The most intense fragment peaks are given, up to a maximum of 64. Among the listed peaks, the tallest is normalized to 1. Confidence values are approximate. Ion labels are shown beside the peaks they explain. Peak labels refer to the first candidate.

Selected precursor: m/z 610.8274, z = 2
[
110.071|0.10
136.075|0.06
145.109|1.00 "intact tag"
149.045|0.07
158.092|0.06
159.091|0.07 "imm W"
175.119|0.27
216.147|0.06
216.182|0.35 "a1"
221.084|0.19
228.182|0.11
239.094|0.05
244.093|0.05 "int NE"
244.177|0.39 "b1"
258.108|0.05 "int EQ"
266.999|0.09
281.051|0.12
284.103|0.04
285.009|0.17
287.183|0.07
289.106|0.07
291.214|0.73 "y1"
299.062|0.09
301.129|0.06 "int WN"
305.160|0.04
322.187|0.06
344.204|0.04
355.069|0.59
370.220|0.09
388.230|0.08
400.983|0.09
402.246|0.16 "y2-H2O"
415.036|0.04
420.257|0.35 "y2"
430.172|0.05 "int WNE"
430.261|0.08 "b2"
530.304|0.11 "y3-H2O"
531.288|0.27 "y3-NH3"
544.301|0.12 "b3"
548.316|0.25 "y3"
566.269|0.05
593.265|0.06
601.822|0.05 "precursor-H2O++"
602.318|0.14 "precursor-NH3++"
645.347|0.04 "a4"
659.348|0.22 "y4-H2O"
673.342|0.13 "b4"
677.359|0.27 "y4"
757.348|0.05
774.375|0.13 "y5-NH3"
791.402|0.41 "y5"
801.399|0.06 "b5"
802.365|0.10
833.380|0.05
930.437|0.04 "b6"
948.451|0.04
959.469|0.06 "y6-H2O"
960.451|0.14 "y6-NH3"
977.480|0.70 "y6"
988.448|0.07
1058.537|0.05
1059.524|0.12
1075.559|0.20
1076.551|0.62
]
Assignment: [iTRAQ4plex]-VWNEQEK[iTRAQ4plex] (confident)
Calculated mass: 1219.6441 Da
Bonds covered: 6 of 6
Species: Mus musculus
Neutral mass: 1219.640 Da
Order not shown by the fragments: none

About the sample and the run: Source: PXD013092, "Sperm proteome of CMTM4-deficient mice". The origin of the sample is Mus musculus. Conditions of this sample: material: sperm; itraq mix: Cmtm4 knockout and wild type. Digestion: trypsin. The experiment used Q Exactive as its mass spectrometer.